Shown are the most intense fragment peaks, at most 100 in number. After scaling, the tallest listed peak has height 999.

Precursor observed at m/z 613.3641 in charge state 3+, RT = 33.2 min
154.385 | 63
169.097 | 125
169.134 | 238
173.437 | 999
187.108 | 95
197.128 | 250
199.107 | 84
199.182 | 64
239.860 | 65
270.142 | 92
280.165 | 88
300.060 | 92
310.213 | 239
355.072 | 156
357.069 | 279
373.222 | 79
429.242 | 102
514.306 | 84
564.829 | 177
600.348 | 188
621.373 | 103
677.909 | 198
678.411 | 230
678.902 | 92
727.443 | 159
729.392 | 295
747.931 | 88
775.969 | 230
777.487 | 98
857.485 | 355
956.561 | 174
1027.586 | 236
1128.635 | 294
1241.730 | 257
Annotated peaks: 373.222 -> y3 | 600.348 -> y5 | 729.392 -> y6 | 857.485 -> y7 | 429.242 -> y7++ | 956.561 -> y8 | 1027.586 -> y9 | 514.306 -> y9++ | 1128.635 -> y10 | 564.829 -> y10++ | 1241.730 -> y11 | 621.373 -> y11++ | 677.909 -> y12++ | 727.443 -> y13++ | 775.969 -> y14++ | 187.108 -> b2 | 169.097 -> b2-H2O | 270.142 -> b3-H2O | 169.134 -> internal PV-CO | 197.128 -> internal PV | 199.107 -> internal TP | 310.213 -> internal PVL | 678.411 -> y12++ 13C
Peptide: VSTPVLLTAVKELNTPR
Conf.: almost certain, 99%
Mods: none; Molecular formula: C82H144N22O25; Calculated mass: 1837.0673 Da; Error: +1.7 ppm; Explained intensity: 67%; Bond coverage: 12 of 16; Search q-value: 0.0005; Protein: Electron transfer flavoprotein small subunit (etfB1, Q188I4); Protein positions: 170-186; Residues the ladder does not order: V1-S2, L13-N14, T15-R17

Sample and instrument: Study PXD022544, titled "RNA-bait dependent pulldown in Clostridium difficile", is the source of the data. Material from Clostridioides difficile 630 was analysed. Conditions of this sample: strain: 630; material: cell lysate; extract: RNA-bait pull-down eluate (streptavidin beads). Proteins were digested with trypsin. Fragment spectra were generated by HCD and measured on Orbitrap Fusion.